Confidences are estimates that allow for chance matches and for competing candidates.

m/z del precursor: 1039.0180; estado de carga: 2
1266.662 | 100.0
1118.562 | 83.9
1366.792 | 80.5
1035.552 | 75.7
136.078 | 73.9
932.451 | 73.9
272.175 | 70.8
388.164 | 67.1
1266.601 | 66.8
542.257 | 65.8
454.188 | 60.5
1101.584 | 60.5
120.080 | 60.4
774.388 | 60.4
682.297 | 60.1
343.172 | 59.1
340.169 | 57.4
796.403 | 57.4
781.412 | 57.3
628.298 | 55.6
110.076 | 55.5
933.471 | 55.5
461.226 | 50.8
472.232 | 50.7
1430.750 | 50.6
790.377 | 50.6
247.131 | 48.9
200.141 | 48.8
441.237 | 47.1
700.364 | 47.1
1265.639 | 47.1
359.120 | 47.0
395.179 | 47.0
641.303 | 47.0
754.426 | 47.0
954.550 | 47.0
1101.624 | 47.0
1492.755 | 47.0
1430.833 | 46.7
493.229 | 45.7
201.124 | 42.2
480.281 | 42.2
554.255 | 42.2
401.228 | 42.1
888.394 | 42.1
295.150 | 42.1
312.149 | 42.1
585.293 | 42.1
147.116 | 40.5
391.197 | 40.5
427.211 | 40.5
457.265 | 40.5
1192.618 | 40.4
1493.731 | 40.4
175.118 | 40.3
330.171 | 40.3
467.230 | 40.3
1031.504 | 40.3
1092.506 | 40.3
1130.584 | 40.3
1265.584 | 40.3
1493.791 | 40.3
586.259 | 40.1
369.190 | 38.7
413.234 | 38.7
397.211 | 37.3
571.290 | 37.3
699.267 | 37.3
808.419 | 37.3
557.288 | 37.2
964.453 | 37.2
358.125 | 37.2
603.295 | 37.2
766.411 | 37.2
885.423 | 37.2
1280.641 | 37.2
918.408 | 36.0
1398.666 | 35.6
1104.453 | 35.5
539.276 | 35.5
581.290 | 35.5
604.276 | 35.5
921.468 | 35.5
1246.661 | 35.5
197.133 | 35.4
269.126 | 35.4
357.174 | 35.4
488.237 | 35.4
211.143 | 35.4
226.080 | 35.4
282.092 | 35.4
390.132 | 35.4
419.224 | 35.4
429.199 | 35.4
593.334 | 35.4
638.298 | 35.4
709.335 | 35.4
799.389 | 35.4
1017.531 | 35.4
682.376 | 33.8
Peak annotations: 120.080 [immonium F]; 136.078 [immonium Y]; 175.118 [y1]; 226.080 [b2-18]; 359.120 [b3]; 454.188 [b4-18]; 467.230 [y3]; 585.293 [b5]; 682.297 [b6-17]; 774.388 [y6]; 932.451 [y8]; 1118.562 [y10]; 1265.639 [y11]; 1492.755 [y13]
Putative IDs:
* ENDILNIFSVASGHLYER (0.90)
Elemental formula: C92H141N25O30
Calculated mass: 2076.0276 Da
Intensity explained: 17%
Backbone bonds with an ion: 8 of 17
Protein: UDP-glucose:glycoprotein glucosyltransferase 1 (Uggt2, E9Q4X2)
Position in protein: 1215-1232
Organism: Mus musculus
Neutral mass: 2076.021 Da
Order not shown by the fragments: E1-D3, N6-I7, S9-V10, A11-S12, G13-L15, Y16-E17

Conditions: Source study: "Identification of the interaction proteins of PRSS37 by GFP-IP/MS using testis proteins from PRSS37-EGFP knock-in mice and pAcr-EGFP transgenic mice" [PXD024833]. Origin (species): Mus musculus. Experimental condition: material: testis; genotype: PRSS37-EGFP knock-in heterozygous; extract: anti-GFP immunoprecipitation. enzyme=trypsin. MS/MS acquired on TripleTOF 5600.